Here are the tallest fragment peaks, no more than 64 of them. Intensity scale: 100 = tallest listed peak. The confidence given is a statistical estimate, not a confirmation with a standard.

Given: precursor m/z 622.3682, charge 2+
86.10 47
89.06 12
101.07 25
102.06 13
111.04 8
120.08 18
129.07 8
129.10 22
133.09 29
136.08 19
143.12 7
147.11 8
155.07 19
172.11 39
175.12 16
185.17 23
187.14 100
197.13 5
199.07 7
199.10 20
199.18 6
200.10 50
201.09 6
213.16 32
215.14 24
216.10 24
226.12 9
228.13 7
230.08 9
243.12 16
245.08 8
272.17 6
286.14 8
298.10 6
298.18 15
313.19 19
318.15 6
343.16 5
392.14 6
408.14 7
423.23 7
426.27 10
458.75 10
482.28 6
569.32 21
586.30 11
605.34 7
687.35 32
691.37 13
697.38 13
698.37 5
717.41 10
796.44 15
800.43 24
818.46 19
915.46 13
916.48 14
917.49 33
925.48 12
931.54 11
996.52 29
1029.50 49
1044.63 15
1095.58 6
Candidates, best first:
1. (+57.02)-AALLTGVETLAK | 0.75
2. something else | 0.25
Observed mass: 1242.722 Da
Annotated peaks: 147.11 -> y1; 717.41 -> y7; 818.46 -> y8; 931.54 -> y9; 1044.63 -> y10; 129.07 -> b1; 200.10 -> b2; 313.19 -> b3; 426.27 -> b4; 129.10 -> y1-H2O; 101.07 -> a1; 172.11 -> a2; 286.14 -> internal-GVE; 86.10 -> imm. L/I; 102.06 -> imm. E

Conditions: The sample under study is from Verticillium dahliae JR2. Sample conditions: strain: JR2; material: mycelium; medium: simulated xylem medium; time: 2 days; extract: GFP pull-down eluate. Protease used: trypsin. MS/MS acquired on Q Exactive HF. Fragment m/z values are singly charged equivalents where a charge could be assigned, and as recorded otherwise.